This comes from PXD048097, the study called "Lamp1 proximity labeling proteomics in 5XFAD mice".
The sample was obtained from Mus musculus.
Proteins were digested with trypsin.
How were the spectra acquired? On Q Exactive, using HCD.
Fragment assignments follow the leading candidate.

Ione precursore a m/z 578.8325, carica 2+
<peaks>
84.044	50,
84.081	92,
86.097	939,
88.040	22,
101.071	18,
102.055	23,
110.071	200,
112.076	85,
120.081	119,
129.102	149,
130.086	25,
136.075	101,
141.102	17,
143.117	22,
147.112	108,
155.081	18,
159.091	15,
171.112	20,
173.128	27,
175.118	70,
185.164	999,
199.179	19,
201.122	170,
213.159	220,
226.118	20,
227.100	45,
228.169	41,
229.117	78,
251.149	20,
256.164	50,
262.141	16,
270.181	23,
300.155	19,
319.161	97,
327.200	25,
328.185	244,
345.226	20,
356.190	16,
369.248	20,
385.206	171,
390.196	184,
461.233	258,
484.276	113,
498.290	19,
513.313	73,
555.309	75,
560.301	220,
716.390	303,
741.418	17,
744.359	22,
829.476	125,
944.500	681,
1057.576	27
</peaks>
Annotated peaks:
84.081 → imm(K-NH3)
86.097 → imm(L/I)
88.040 → imm(D)
129.102 → y1-H2O
130.086 → y1-NH3
143.117 → internal VA-CO
147.112 → y1
171.112 → internal VA
185.164 → a2
201.122 → internal ID-CO
213.159 → b2
228.169 → internal K(+27.99)V-CO
229.117 → internal ID
256.164 → internal K(+27.99)V
262.141 → y2
270.181 → internal IK(+27.99)
319.161 → y3
327.200 → internal K(+27.99)VA
328.185 → b3
369.248 → internal IK(+27.99)V
385.206 → internal DIK(+27.99)
390.196 → y4
461.233 → y5
484.276 → internal DIK(+27.99)V
498.290 → internal IDIK(+27.99)
560.301 → y6
716.390 → y7
829.476 → y8
944.500 → y9
1057.576 → y10
First choice: VIDIK(+27.99)VAAGDK, probability 0.90
Modifications: formylation on K5 | Calculated mass: 1155.6499 Da | Error: +0.4 ppm | Bonds covered: 10 of 10 | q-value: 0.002 | Stretches of unproven order: none